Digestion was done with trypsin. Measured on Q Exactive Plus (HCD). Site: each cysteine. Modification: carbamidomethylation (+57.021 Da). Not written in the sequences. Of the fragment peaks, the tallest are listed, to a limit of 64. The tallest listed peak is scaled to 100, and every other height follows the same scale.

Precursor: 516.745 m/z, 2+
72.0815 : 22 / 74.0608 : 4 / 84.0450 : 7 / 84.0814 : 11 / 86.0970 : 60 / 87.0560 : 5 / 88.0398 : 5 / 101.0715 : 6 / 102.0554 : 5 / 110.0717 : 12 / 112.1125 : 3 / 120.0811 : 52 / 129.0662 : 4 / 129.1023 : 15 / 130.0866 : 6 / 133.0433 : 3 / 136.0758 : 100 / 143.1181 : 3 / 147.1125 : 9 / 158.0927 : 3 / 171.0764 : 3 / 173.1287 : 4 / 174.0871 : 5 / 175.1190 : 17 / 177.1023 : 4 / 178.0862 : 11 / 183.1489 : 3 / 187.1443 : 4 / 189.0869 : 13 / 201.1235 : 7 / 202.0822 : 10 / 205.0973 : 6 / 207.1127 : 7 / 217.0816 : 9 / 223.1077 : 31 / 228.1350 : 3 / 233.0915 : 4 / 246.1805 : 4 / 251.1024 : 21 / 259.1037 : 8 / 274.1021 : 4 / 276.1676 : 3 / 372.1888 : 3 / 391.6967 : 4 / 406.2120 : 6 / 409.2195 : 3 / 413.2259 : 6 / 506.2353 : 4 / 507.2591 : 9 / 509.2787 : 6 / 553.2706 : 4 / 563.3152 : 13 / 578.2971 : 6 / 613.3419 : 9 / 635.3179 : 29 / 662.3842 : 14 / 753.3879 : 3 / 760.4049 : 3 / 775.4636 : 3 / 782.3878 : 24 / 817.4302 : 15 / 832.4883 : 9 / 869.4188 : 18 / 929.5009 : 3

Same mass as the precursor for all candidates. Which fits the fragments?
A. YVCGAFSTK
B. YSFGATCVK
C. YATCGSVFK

It is B, YSFGATCVK. Counting the matched b and y ions gives 2 for A, 10 for B and 2 for C.

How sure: 99%
Annotated peaks:
136.0758 imm. Y
120.0811 imm. F
223.1077 a(2)
635.3179 y(6)
782.3878 y(7)
72.0815 imm. V
251.1024 b(2)
869.4188 y(8)
129.1023 y(1)-18
84.0814 imm. K-17
507.2591 y(4)
147.1125 y(1)
406.2120 y(3)
578.2971 y(5)
130.0866 y(1)-17
101.0715 int. GA-28
205.0973 int. FG
233.0915 b(2)-18
74.0608 imm. T
177.1023 int. FG-28
246.1805 y(2)
391.6967 y(7)^2+
129.0662 int. GA
133.0433 imm. C(cam)
Likely also present: NSGLVSITSR, charge 2, m/z 517.29; its peaks: y(1) 175.1190, b(2) 202.0822, b(3) 259.1037, b(4) 372.1888, y(5) 563.3152, y(6) 662.3842, y(7) 775.4636, y(8) 832.4883